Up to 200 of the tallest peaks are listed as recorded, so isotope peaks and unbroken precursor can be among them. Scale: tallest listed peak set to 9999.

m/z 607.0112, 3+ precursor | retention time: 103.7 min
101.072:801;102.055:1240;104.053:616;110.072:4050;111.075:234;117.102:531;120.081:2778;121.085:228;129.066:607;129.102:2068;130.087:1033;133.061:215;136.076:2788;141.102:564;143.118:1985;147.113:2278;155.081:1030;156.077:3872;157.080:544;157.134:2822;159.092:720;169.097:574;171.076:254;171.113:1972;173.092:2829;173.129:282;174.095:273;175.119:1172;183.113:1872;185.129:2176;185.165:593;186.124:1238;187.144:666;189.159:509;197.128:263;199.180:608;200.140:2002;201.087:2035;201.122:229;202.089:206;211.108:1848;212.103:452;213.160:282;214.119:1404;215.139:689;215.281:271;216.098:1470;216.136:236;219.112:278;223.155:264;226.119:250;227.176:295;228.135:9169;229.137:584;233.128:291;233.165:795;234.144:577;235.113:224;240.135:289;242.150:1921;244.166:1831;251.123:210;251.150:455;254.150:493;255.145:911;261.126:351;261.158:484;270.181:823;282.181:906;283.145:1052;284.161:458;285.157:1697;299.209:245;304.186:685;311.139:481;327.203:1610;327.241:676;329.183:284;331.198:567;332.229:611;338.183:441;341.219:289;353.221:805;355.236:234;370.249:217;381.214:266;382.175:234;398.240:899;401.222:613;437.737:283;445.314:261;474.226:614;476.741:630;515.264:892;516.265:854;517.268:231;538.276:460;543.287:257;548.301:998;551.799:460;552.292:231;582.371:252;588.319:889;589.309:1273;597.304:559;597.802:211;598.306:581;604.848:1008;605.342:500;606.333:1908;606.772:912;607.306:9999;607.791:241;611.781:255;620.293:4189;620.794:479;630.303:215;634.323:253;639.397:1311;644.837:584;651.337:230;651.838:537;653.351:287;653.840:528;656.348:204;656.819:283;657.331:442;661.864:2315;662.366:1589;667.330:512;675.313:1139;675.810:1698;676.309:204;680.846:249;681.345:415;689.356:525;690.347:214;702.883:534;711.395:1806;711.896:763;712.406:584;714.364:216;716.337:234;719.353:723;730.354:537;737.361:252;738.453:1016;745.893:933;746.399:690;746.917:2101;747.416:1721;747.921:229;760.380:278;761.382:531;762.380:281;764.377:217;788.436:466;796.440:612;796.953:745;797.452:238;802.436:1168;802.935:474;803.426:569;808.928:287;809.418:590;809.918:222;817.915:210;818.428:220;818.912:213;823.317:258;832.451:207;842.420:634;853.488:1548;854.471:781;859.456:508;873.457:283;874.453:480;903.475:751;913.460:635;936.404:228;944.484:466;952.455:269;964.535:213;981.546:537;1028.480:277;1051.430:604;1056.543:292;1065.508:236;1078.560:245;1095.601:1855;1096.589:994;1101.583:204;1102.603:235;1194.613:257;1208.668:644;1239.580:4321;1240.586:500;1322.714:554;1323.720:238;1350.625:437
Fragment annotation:
y1: 147.113
y2: 332.229
y3: 445.314
y4: 582.371
y5: 639.397
y6: 738.453
y7: 853.488
y8: 981.546
y9: 1095.601
y9^2: 548.301
y10: 1208.668
y10^2: 604.848
y11: 1322.714
y11^2: 661.864
y12^2: 711.395
y13^2: 746.917
y14^2: 796.440
b2: 228.135
b3: 327.203
b4: 398.240
y1-H2O: 129.102
y1-NH3: 130.087
y8-NH3: 964.535
y9-NH3: 1078.560
y11-NH3^2: 653.351
y12-NH3^2: 702.883
b2-NH3: 211.108
b4-NH3: 381.214
a2: 200.140
a3: 299.209
internal-VAV: 270.181
internal-NVA: 285.157
imm Q: 101.072
imm H: 110.072
imm H iso1: 111.075
b2 iso1: 229.137
y11^2 iso1: 662.366
y12^2 iso1: 711.896
y13^2 iso1: 747.416
y13^2 iso2: 747.921
y11 iso1: 1323.720
Possible sequences:
  LNVAVNLNQDVGHLK[+57.0215]K | probable
Mods: carbamidomethylation on K15
Calculated monoisotopic mass: 1818.0112 Da
Mass error: +0.3 ppm
Share of listed intensity explained: 30%
Backbone bonds with an ion: 14 of 15
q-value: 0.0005
Organism: Gallus gallus
Precursor neutral mass: 1818.012 Da
Order taken from the database: L1-N2

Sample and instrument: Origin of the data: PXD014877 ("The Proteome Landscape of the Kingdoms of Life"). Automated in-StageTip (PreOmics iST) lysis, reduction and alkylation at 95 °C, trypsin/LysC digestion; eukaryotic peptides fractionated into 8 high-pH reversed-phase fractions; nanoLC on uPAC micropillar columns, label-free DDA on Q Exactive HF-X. Experimental condition: organism: Gallus gallus; fraction: high-pH fraction 7. Digested with trypsin. The peptide ions were fragmented by HCD.